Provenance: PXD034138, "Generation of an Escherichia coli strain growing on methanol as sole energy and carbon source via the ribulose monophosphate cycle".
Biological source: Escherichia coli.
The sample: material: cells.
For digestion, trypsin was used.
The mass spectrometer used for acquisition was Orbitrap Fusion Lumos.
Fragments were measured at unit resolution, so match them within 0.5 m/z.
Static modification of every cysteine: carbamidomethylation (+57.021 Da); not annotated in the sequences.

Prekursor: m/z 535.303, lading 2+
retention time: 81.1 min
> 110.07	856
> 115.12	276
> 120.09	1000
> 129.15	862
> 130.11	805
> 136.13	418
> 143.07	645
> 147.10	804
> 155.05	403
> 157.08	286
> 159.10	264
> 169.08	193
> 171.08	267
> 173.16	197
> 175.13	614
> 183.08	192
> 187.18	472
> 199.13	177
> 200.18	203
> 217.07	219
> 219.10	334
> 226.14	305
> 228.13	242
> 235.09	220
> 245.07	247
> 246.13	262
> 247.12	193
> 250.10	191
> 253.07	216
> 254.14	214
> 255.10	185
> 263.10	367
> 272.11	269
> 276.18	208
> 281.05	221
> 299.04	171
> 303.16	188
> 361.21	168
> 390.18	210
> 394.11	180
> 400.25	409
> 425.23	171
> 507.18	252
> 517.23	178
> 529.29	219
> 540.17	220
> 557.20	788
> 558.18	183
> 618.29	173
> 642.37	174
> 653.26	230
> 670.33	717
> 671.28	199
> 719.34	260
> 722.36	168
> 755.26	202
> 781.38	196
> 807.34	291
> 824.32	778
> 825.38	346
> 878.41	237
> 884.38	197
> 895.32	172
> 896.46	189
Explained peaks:
147.10 → y_1
246.13 → y_2
303.16 → y_3
400.25 → y_4
642.37 → y_6
157.08 → b_1
557.20 → b_4
670.33 → b_5
824.32 → b_7
228.13 → y_2-H2O
896.46 → y_8-NH3
807.34 → b_7-NH3
529.29 → a_4
129.15 → a_1 or y_1-H2O
558.18 → b_4 iso1
671.28 → b_5 iso1
825.38 → b_7 iso1
Proposed sequence: (+43.01)-LRDELPGVK
Confidence: moderate
Close rivals: -